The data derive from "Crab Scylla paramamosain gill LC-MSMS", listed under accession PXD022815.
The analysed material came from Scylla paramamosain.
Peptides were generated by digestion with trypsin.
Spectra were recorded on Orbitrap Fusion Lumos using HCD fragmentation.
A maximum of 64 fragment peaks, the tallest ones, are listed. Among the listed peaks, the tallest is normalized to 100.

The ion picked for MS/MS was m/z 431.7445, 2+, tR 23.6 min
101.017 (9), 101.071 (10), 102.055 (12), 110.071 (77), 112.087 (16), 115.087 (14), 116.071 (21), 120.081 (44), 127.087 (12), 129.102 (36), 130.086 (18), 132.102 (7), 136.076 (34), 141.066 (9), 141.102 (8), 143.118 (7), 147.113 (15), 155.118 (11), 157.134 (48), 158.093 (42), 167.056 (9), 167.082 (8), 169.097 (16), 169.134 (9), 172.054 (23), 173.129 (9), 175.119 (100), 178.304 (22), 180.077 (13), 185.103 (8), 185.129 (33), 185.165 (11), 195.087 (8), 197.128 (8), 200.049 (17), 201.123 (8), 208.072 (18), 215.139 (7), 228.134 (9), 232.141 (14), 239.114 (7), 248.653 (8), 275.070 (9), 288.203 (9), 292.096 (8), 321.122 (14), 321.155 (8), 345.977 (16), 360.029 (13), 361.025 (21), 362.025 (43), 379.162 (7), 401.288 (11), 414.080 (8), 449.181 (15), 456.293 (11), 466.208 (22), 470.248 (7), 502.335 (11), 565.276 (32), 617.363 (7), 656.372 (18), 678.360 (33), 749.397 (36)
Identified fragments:
y1	175.119
y3	466.208
y4	565.276
y5	678.360
y6	749.397
b2	185.129
y1-NH3	158.093
y2-NH3	321.122
y3-NH3	449.181
a2	157.134
immonium Q	101.071
immonium R-NH3	112.087
Match: IALVQM[Dioxidation]R - 90%
Chemical formula: C36H67N11O11S
Calculated mass: 861.4742 Da
Bond coverage: 5 of 6
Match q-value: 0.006
Source protein: omega-amidase (O3P69_007083, A0AAW0V465)
Residues whose order the peaks leave open: Q5-M6